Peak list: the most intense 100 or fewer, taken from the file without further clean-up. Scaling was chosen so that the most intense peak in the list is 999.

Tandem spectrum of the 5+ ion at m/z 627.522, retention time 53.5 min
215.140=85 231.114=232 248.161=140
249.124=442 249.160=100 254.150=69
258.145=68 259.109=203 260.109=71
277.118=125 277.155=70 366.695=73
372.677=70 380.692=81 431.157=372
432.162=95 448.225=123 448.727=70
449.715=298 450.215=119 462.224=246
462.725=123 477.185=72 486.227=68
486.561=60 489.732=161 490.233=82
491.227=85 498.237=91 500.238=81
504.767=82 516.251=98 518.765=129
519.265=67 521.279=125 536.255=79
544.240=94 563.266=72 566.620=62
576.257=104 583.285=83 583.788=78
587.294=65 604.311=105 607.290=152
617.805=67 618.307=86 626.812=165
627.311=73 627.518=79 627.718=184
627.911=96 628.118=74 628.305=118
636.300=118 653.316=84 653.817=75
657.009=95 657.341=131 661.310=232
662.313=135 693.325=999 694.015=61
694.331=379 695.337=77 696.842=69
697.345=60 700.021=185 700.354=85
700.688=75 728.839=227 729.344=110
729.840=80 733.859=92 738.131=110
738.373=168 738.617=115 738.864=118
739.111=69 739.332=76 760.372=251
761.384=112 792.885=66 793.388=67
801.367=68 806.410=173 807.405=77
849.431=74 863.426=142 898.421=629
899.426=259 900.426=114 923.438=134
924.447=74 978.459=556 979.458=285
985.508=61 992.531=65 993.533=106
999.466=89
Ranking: {"ALSDHHVYLEGTLLKPNM[+15.9949]VTPGHAC[+57.0215]TQK": "99%"}
Modified residues: oxidation on M18 and carbamidomethylation on C25 | Formula: C136H217N39O42S2 | Cleavages seen: 15 of 27 | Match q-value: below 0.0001 | Observed mass: 3132.574 Da
Ion assignments: 898.421 y8; 449.715 y8²⁺; 899.426 y8 13C; 760.372 b7; 462.224 b8²⁺; 661.310 b6; 728.839 y13²⁺; 700.021 y19³⁺; 627.718 precursor⁵⁺ 13C; 607.290 y5; 662.313 b6 13C; 923.438 b8; 657.341 y18³⁺ 13C; 518.765 b9²⁺; 462.725 b8²⁺ 13C; 450.215 y8²⁺ 13C; 900.426 y8 13C2; 729.344 y13²⁺ 13C; 604.311 y16³⁺; 657.009 y18³⁺; 999.466 y9; 491.227 y9-H2O²⁺; 700.354 y19³⁺ 13C; 653.316 b12-H2O²⁺; 583.285 b10²⁺; 500.238 y9²⁺; 380.692 b7²⁺; 729.840 y13²⁺ 13C2; 627.518 precursor⁵⁺; 536.255 y4; 583.788 b10²⁺ 13C; 653.817 b12-H2O²⁺ 13C; 700.688 y19³⁺ 13C2; 924.447 b8 13C; 849.431 y15²⁺; 477.185 SDHH internal; 372.677 y6²⁺; 254.150 b3-H2O; 696.842 y13-CH4SO²⁺; 801.367 y7; 486.227 y13³⁺; 258.145 y2-NH3; 519.265 b9²⁺ 13C; 793.388 y14²⁺ 13C; 792.885 y14²⁺; 566.620 y15³⁺; 697.345 y13-CH4SO²⁺ 13C; 486.561 y13³⁺ 13C

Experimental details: The origin of the sample is Mus musculus. Sample conditions: material: brain tryptic digest; dose: 100 ng peptide injected. The protease here was trypsin. The measurements used Q Exactive as the mass spectrometer and HCD for fragmentation.